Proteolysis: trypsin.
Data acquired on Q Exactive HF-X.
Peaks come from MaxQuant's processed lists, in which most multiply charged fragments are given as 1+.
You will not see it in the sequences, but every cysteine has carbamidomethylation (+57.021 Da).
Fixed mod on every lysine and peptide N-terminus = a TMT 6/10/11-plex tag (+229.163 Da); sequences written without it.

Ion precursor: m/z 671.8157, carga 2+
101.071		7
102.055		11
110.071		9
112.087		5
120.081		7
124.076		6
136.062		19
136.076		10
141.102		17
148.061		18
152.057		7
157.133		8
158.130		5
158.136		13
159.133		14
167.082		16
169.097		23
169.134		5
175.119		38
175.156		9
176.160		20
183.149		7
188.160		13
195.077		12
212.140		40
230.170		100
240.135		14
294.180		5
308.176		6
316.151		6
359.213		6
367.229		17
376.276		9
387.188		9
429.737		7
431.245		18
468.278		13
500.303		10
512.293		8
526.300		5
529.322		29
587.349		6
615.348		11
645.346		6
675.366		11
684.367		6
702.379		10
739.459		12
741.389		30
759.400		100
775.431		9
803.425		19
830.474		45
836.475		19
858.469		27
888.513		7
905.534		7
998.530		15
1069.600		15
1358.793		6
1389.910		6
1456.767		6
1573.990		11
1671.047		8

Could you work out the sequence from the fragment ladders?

The 2+ precursor ion, m/z 671.8157, has neutral mass 1341.617 Da.

Series: b; read from: N-terminus; start: a proton (1.007):
b1 367.229: +366.222 = H with the terminal +229.16
b2 468.278: +101.049 = T
b3 615.348: +147.070 = F
b4 702.379: +87.031 = S
b5 759.400: +57.021 = G
b6 858.469: +99.069 = V
The last b ion falls 466.14 short of MH+ minus water, which corresponds to unidentified residues

Reading, N- to C-terminus: HTFSGV[466.14 Da] (unresolved stretches are given as masses).

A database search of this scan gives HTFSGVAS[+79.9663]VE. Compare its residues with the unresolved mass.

AS[+79.9663]VE accounts for the 466.14 gap (calc. 466.146).
Total: 1341.617 Da calculated, 1341.617 Da from the precursor.

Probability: 0.99
Ion assignments: 102.055 Imm-E | 110.071 Imm-H | 120.081 Imm-F | 148.061 y(1) | 230.170 cleaved tag | 316.151 y(3)-H3PO4 | 367.229 b(1) | 387.188 y(4)-H3PO4 | 429.737 b(6)(2+) | 468.278 b(2) | 587.349 a(3) | 615.348 b(3) | 684.367 b(4)-H2O | 702.379 b(4) | 741.389 b(5)-H2O | 759.400 b(5) | 830.474 a(6) | 858.469 b(6) | 998.530 b(8)-H3PO4